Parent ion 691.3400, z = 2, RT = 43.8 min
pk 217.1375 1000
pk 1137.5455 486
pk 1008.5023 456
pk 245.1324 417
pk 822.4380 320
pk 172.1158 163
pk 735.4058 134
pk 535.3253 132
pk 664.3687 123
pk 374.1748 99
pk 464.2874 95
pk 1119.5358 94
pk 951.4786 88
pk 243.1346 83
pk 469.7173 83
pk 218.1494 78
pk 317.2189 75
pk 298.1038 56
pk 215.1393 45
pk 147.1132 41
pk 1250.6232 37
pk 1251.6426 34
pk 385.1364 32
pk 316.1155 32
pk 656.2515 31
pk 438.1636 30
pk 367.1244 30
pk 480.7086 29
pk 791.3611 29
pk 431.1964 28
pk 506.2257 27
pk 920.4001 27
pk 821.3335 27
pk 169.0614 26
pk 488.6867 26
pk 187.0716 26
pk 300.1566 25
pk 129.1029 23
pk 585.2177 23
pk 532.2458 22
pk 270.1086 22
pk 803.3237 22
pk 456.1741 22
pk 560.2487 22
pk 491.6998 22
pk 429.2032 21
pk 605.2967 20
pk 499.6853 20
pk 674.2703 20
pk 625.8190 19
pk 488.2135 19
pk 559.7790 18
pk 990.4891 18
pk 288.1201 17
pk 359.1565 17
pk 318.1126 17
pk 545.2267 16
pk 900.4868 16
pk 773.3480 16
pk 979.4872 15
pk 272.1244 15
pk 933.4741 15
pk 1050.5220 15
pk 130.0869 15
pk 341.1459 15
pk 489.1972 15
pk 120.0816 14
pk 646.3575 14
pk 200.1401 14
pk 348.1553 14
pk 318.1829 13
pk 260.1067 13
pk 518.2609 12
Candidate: MLQ(deam)GESAEAFVAK
Match probability: 99%
Mods: deamidation on Q3 | Molecular formula: C60H96N14O21S | Calculated monoisotopic mass: 1380.6595 Da | Explained intensity: 81% | Cleavages seen: 12 of 12 | Source protein: U3 small nucleolar RNA-associated protein 6 homolog (UTP6, Q9NYH9) | Organism: Homo sapiens | Measured neutral mass: 1380.665 Da
Labelled peaks: a2 (217.1375), y11 (1137.5455), y10 (1008.5023), b2 (245.1324), y8 (822.4380), y7 (735.4058), y5 (535.3253), y6 (664.3687), b3 (374.1748), y4 (464.2874), y11-H2O (1119.5358), y9 (951.4786), int(LQ(deam)) (243.1346), y2 (218.1494), y3 (317.2189), int(Q(deam)GE-H2O) (298.1038), int(LQ(deam)-CO) (215.1393), y1 (147.1132), y12 (1250.6232), int(Q(deam)GE) (316.1155), b4 (431.1964), int(Q(deam)G) (187.0716), int(LQ(deam)G) (300.1566), y1-H2O (129.1029), int(ESA-H2O) (270.1086), y12++ (625.8190), y10-H2O (990.4891), int(ESA) (288.1201), int(SAEA) (359.1565), int(AEA) (272.1244), y9-H2O (933.4741), y1-NH3 (130.0869), imm. F (120.0816), y6-H2O (646.3575), y2-H2O (200.1401), int(EAF) (348.1553), int(AFV) (318.1829)

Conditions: The specimen is from Homo sapiens. Digestion was done with trypsin. The fragmentation method was HCD.